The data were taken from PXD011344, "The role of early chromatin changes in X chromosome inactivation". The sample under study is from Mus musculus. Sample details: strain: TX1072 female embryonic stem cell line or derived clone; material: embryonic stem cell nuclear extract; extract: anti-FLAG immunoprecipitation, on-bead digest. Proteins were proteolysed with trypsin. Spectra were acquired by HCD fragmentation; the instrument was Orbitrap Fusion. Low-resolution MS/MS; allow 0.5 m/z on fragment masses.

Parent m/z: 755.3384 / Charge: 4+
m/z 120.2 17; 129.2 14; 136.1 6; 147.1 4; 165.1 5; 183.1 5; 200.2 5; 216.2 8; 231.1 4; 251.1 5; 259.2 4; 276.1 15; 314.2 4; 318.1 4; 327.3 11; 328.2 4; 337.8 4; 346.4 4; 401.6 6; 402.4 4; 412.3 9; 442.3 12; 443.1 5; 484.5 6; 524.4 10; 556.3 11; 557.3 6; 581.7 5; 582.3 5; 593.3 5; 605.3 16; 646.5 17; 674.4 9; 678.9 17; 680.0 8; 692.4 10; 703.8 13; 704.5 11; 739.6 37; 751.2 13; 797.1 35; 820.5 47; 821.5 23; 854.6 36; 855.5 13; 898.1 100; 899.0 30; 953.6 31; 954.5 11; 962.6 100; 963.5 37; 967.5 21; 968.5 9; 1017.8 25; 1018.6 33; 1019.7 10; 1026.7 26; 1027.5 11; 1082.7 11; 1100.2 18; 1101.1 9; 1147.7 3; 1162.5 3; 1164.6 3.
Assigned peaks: 120.2 imm(F), 129.2 y1-H2O, 136.1 imm(Y), 147.1 y1, 327.3 b3, 412.3 y4, 442.3 b4, 484.5 b8²⁺, 524.4 y10²⁺, 556.3 y6, 605.3 b5, 646.5 y12²⁺, 674.4 b6-H2O, 692.4 b6, 703.8 y13²⁺, 739.6 y14²⁺, 751.2 parent-H2O⁴⁺, 797.1 y15²⁺, 820.5 b7, 821.5 b7 M+1, 854.6 y16²⁺, 898.1 y17²⁺, 953.6 y18-H2O²⁺, 962.6 y18²⁺, 967.5 b8, 968.5 b8 M+1, 1026.7 y19²⁺, 1100.2 y20²⁺, 1162.5 y11
ID: KVVDYSQFQESDDADEDYGRDSGPPAK, 99%
Formula: C128H188N34O51
Precursor mass error: +2.7 ppm
Cleavages seen: 18 of 26
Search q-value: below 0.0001
Observed mass: 3017.324 Da